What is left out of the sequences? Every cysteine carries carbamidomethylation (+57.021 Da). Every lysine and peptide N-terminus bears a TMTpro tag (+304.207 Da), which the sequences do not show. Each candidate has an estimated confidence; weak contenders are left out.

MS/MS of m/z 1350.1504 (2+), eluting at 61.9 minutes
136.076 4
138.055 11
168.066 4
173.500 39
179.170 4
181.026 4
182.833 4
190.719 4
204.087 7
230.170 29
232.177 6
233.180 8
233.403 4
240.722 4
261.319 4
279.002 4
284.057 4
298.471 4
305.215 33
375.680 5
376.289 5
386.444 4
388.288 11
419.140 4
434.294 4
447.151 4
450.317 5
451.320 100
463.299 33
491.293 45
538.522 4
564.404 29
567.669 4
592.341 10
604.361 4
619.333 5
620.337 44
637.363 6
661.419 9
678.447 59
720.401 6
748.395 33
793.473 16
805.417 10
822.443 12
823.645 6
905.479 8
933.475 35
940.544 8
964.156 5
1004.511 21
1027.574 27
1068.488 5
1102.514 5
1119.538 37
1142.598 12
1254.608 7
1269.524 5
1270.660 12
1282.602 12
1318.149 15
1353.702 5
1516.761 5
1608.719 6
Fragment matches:
  136.076 Imm-Y
  305.215 intact tag
  434.294 y1-17
  451.320 y1
  463.299 a1
  491.293 b1
  564.404 y2
  592.341 a2
  620.337 b2
  661.419 y3-17
  678.447 y3
  720.401 a3
  748.395 b3
  793.473 y4
  805.417 b4
  905.479 a5
  933.475 b5
  940.544 y5
  1004.511 b6
  1027.574 y6
  1102.514 b7-17
  1119.538 b7
  1142.598 y7
  1254.608 a8
  1270.660 y9
  1282.602 b8
  1318.149 parent-64^2
  1353.702 y10-64
  1516.761 y11-64
  1608.719 b12-64
Likeliest peptide: WEQGQADYM[+15.9949]GADSFDNIK
Posterior probability: 0.99
Theoretical neutral mass: 2698.2830 Da | Mass error: +1.2 ppm | Matched intensity: 73% | Backbone bonds with an ion: 16 of 17 | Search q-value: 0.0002 | Protein: Glycogenin-1 (Gyg1, O08730) | Protein positions: 308-325 | Protein's organism: Rattus norvegicus | Order taken from the database: G10-A11

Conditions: The sample comes from Rattus norvegicus. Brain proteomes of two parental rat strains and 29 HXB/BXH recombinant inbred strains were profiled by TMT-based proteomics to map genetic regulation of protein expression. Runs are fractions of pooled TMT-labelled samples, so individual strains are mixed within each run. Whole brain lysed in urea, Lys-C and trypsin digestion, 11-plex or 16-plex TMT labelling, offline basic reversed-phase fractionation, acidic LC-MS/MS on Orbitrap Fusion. Recorded for this sample: material: whole brain. Digestion of the proteins employed trypsin. The instrument was Orbitrap Fusion, and the fragmentation method was HCD.